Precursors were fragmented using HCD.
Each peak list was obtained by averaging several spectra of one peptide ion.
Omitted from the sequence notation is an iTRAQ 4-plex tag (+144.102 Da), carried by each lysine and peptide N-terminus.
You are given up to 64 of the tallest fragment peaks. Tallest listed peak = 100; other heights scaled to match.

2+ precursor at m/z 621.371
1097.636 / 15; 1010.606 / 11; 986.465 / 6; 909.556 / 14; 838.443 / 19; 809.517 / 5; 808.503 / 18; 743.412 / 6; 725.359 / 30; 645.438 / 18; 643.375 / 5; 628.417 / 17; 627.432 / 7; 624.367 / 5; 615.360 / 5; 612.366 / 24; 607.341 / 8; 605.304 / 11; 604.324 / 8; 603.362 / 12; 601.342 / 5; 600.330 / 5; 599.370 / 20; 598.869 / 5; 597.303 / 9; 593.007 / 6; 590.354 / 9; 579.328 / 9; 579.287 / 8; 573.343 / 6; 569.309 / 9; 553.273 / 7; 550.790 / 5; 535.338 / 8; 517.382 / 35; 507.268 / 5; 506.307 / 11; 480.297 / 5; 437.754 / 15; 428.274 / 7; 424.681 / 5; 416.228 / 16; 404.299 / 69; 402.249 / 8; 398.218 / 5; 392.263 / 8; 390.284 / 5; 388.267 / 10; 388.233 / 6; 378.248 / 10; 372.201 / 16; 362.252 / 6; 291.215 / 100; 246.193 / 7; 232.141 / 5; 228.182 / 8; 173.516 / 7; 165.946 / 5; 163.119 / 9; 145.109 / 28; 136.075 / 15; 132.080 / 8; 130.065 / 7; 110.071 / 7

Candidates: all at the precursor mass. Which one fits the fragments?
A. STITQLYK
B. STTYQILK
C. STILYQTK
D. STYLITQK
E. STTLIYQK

B, peptide STTYQILK. Matching the b and y ions to the spectrum gives 4 for A, 11 for B, 5 for C, 4 for D and 5 for E.

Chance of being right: 99%
Assignments: immonium Y (136.075); intact tag (145.109); b1+ (232.141); y1+ (291.215); y2+ (404.299); b3-H2O+ (416.228); y3+ (517.382); a4+ (569.309); b4-H2O+ (579.287); b4+ (597.303); parent-H2O++ (612.366); y4-H2O+ (627.432); y4-NH3+ (628.417); y4+ (645.438); b5+ (725.359); y5+ (808.503); y5+ 13C (809.517); b6+ (838.443); y6+ (909.556); y7+ (1010.606)